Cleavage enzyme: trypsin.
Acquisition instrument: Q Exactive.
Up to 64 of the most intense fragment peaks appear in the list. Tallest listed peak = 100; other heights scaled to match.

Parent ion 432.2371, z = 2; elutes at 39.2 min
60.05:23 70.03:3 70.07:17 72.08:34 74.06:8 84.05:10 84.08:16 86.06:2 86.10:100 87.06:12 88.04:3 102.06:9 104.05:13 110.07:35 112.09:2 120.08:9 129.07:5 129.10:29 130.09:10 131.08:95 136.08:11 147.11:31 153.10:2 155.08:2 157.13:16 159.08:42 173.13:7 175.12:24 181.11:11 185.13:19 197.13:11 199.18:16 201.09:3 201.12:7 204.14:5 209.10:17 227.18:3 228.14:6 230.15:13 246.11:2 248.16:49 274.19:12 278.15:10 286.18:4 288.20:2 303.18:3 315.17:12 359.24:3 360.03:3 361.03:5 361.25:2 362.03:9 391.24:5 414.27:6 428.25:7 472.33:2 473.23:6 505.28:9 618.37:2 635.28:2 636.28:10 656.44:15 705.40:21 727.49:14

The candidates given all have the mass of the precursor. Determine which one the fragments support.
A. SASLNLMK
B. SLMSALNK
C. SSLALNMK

Candidate A.

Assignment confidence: 99%
Assigned peaks:
147.11	y1
278.15	y2
391.24	y3
505.28	y4
618.37	y5
705.40	y6
159.08	b2
246.11	b3
473.23	b5
129.10	y1-H2O
130.09	y1-NH3
60.05	a1
131.08	a2
173.13	internal-SL-CO
201.12	internal-SL
228.14	internal-LN
315.17	internal-SLN
428.25	internal-SLNL
84.08	Imm-K-NH3
86.10	Imm-L/I
87.06	Imm-N
104.05	Imm-M
Probable co-eluting peptide: HAALLALR, 2+, precursor 432.77. Ions: y1 175.12, b2 209.10, y2 288.20, y3 359.24, y4 472.33, y6 656.44, y7 727.49